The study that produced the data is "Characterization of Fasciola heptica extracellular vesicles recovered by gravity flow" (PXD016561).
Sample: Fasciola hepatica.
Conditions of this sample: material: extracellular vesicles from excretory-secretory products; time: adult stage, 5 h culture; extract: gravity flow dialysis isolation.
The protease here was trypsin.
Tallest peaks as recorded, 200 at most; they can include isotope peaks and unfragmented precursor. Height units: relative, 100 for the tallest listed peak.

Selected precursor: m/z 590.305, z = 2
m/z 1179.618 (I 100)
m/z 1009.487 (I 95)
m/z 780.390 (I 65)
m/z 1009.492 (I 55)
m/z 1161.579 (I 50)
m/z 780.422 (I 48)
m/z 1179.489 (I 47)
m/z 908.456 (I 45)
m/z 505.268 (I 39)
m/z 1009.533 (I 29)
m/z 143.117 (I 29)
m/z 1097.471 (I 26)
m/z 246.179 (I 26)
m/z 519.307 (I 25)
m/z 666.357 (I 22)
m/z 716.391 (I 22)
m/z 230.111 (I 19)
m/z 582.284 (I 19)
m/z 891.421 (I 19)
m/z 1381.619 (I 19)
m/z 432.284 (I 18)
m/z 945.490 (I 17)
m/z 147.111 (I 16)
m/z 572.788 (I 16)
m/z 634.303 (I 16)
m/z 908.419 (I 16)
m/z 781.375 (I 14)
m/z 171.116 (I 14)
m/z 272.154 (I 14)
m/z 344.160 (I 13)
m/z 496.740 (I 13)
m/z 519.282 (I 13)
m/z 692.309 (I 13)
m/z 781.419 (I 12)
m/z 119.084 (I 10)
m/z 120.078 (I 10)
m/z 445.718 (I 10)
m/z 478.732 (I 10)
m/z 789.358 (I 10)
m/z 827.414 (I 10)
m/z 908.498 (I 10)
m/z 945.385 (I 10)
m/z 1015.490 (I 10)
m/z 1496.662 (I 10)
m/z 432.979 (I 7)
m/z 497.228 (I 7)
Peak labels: 147.111 y1 +K | 246.179 y2 +V | 432.284 y4 +SV | 519.307 y5 +S | 666.357 y6 +M(+15.99) | 780.390 y7 +N | 908.456 y8 +Q | 1009.492 y9 +T | 171.116 b2 +GI | 716.391 y7-CH4SO | 891.421 y8-NH3 | 445.718 y8-H2O++ | 496.740 y9-NH3++ | 497.228 b5-NH3 | 1015.490 b10-H2O | 143.117 a2
Best match: GITQNM(+15.99)SSVVK, confident, 99%
PTMs: oxidation on M6 | Formula: C48H86N14O18S | Calculated mass: 1178.5965 Da | Intensity explained: 36% | Bond coverage: 8 of 10 | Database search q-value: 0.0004 | From protein: Charged multivesicular body protein 1 (D915_010968, A0A2H1BSG0) | Protein positions: 84-94 | Neutral mass: 1178.595 Da | Order not shown by the fragments: G1-I2, S8-V9